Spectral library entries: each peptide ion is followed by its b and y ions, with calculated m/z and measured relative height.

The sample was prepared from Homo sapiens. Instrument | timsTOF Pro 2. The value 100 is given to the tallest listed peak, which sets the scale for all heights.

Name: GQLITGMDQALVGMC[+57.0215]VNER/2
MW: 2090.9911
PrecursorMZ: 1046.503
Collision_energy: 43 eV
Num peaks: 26
299.171 62 b3
304.162 93 y2
412.255 99 b4
418.204 78 y3
513.303 57 b5
517.273 62 y4
570.325 33 b6
677.304 100 y5
701.365 14 b7
808.344 15 y6
816.392 67 b8
865.365 64 y7
944.451 14 b9
964.434 64 y8
1015.488 33 b10
1077.518 78 y9
1128.572 38 b11
1148.555 32 y10
1227.640 94 b12
1276.614 53 y11
1284.662 14 b13
1391.641 15 y12
1415.702 14 b14
1522.681 32 y13
1579.703 14 y14
1680.750 14 y15

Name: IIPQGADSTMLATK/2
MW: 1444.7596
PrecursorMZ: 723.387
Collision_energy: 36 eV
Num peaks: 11
248.160 100 y2
319.198 30 y3
432.282 11 y4
563.322 37 y5
664.370 11 y6
751.402 45 y7
866.429 32 y8
937.466 31 y9
994.487 64 y10
1122.546 11 y11
1219.599 52 y12

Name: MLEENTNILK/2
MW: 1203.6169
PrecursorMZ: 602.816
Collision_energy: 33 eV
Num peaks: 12
245.132 61 b2
260.197 40 y2
373.281 66 y3
374.174 24 b3
487.324 48 y4
503.217 39 b4
588.372 21 y5
702.414 100 y6
831.457 81 y7
945.435 18 b8
960.500 63 y8
1073.584 37 y9

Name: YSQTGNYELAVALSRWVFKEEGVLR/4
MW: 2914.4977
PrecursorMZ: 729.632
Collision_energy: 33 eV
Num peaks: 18
379.161 64 b3
415.740 80 y7++
444.293 44 y4
480.209 31 b4
573.336 41 y5
702.378 58 y6
809.957 11 y13++
830.473 43 y7
845.475 29 y14++
895.010 37 y15++
930.528 22 y16++
977.541 13 y8
987.070 100 y17++
1051.591 40 y18++
1056.463 14 b9
1133.123 11 y19++
1218.655 57 y21++
1269.179 76 y22++

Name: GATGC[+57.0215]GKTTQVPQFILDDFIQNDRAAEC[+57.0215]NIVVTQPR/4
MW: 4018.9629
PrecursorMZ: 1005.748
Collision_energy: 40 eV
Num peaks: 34
272.172 65 y2
400.230 11 y3
481.722 58 b10++
501.278 49 y4
531.256 52 b11++
579.782 45 b12++
600.346 47 y5
608.311 37 y10++
643.812 78 b13++
699.415 38 y6
717.346 11 b14++
733.330 23 b8
757.399 34 y13++
773.888 57 b15++
812.499 25 y7
814.912 55 y14++
830.430 26 b16++
871.934 100 y15++
887.943 71 b17++
935.963 71 y16++
962.436 36 b10
992.505 13 y17++
1061.504 55 b11
1066.039 12 y18++
1075.533 11 b20++
1123.553 33 y19++
1181.066 11 y20++
1237.608 11 y21++
1286.652 11 y11
1294.150 12 y22++
1367.684 12 y23++
1431.714 63 y24++
1480.240 75 y25++
1604.743 25 b29++

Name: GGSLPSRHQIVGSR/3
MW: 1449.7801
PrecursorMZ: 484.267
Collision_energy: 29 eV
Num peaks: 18
262.151 5 y2
266.166 14 y5++
319.172 10 y3
396.709 15 b8++
398.725 9 y7++
418.241 24 y4
460.738 7 b9++
476.775 23 y8++
520.291 12 y9++
531.325 10 y5
568.818 100 y10++
625.360 7 y11++
655.352 5 b7
659.383 7 y6
668.876 4 y12++
792.411 3 b8
796.442 11 y7
920.470 5 b9

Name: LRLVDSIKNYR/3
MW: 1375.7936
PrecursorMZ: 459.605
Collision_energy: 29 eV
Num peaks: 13
270.192 33 b2
338.182 21 y2
383.277 10 b3
452.225 38 y3
482.345 21 b4
520.317 12 b9++
580.320 100 y4
597.372 33 b5
684.404 35 b6
693.404 11 y5
797.488 6 b7
895.463 25 y7
925.583 13 b8

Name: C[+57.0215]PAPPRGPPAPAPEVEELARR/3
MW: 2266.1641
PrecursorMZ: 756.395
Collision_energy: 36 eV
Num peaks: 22
258.091 68 b2
322.696 59 y5++
329.128 50 b3
331.220 14 y2
417.208 68 b8++
436.751 34 y7++
465.734 58 b9++
549.779 100 b11++
549.799 53 y9++
585.298 47 b12++
679.334 77 b6
698.346 14 b14++
747.880 15 b15++
773.426 62 y6
794.926 31 y15++
812.401 54 b16++
1001.499 42 b10
1001.537 100 y8
1005.548 15 y19++
1047.033 28 b20++
1098.590 15 y9
1266.680 36 y11

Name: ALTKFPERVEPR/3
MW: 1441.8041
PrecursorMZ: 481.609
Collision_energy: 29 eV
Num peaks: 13
272.172 84 y2
328.696 35 y5++
394.221 18 b7++
441.743 64 y7++
515.277 100 y8++
561.340 13 b5
579.325 26 y9++
629.849 72 y10++
634.854 45 b11++
656.384 23 y5
658.392 7 b6
882.479 12 y7
943.536 19 b8

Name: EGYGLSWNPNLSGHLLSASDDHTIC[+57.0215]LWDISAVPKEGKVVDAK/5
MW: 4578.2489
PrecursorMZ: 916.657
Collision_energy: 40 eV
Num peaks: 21
407.156 15 b4
432.245 27 y4
520.240 29 b5
531.314 62 y5
535.814 77 y10++
585.348 64 y11++
620.867 79 y12++
664.383 30 y13++
716.430 64 y7
720.925 62 y14++
845.473 30 y8
913.447 83 b17++
948.966 88 b18++
992.482 25 b19++
1008.035 14 y18++
1064.577 100 y19++
1070.620 31 y10
1115.101 58 y20++
1169.689 38 y11
1327.758 31 y13
1534.292 26 y28++

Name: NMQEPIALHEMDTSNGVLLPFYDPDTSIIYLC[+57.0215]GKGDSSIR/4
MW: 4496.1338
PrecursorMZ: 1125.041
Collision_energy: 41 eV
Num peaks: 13
503.192 72 b4
577.294 65 y5
934.419 56 b17++
941.472 12 y17++
990.961 55 b18++
998.986 27 y18++
1047.503 62 b19++
1080.518 46 y19++
1202.578 100 y21++
1255.610 28 y11
1259.120 24 y22++
1315.662 27 y23++
1414.649 41 b25++

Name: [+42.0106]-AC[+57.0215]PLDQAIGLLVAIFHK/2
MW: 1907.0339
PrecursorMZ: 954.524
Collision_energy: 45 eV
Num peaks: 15
274.086 58 b2
371.138 65 b3
431.240 31 y3
484.222 64 b4
544.324 27 y4
599.249 39 b5
615.361 34 y5
714.430 100 y6
798.345 58 b7
968.451 40 b9
997.619 55 y9
1081.535 14 b10
1110.703 30 y10
1181.740 14 y11
1424.826 14 y13